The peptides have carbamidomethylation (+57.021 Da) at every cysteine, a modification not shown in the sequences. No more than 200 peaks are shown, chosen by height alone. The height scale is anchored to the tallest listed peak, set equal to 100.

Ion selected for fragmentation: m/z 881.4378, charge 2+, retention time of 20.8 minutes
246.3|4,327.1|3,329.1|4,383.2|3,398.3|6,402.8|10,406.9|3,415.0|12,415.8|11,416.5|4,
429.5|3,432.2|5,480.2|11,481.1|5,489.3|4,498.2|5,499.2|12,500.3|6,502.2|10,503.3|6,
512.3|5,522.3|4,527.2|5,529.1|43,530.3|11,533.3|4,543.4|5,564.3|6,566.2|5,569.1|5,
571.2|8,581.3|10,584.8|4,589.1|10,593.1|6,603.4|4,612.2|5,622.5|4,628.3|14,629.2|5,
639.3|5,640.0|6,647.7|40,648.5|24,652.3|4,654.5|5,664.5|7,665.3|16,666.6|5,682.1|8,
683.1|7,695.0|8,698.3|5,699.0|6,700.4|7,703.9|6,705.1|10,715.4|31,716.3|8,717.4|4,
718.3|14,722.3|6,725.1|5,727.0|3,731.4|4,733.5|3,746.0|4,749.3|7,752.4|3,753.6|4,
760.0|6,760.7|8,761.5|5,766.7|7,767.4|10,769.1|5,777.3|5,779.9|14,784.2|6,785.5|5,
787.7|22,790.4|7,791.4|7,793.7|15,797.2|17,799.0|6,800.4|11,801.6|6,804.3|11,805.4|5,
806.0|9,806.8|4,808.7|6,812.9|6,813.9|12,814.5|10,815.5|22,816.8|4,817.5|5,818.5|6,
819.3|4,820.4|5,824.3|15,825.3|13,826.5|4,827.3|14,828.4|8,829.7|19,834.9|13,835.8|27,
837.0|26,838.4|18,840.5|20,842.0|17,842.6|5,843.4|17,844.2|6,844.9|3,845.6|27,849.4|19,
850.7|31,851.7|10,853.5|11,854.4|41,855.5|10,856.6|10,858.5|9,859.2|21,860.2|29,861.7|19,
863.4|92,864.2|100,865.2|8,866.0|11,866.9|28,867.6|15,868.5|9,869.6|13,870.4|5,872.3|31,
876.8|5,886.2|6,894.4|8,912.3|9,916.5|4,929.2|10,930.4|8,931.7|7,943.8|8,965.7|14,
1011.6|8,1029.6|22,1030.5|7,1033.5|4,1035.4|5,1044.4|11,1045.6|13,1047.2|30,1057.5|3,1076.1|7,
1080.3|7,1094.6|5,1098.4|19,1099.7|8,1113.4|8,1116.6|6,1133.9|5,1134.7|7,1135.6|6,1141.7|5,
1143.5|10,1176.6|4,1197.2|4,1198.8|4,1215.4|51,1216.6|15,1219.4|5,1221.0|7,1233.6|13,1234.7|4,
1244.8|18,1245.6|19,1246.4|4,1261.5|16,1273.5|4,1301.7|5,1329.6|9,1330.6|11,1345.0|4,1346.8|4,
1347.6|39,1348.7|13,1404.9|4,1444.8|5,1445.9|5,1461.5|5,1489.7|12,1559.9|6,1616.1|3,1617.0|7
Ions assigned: b12-H2O 1215.4, y5 529.1, b13 1347.6, parent-H2O^2 872.3, y7 715.4, b10 1047.2, b12-H2O isotope 1216.6, y6 628.3, b7 718.3, b13 isotope 1348.7, b12 1233.6, y4 415.0, y10 1044.4, b13-NH3 1330.6, y5 isotope 530.3, y8 814.5, b13-H2O 1329.6, y7 isotope 716.3, y6 isotope 629.2, b12 isotope 1234.7
Best match: GMETVSLTEVSVNPNGK
Confidence: firm
Not ruled out: none found
Mods: none | Molecular formula: C73H124N20O28S | Precursor error: -0.2 ppm | Share of listed intensity explained: 17% | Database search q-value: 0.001 | Precursor neutral mass: 1760.861 Da

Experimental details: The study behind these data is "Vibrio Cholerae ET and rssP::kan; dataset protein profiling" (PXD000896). Species of origin: Vibrio cholerae. Pooled culture supernatants (20 µg protein) run on 10% Bis-Tris gel, cut into ten segments, reduced, alkylated, trypsin-digested; nanoLC-MS/MS on NanoAcquity with LTQ Orbitrap Velos, data-dependent top-15 acquisition. The sample: strain: N16961 (El Tor O1); material: culture supernatant; genotype: wild type; medium: LB broth; fraction: gel segment 10. For digestion, trypsin was used. These spectra were measured on LTQ Orbitrap Velos. MS2 resolution: low (0.5 m/z tolerance).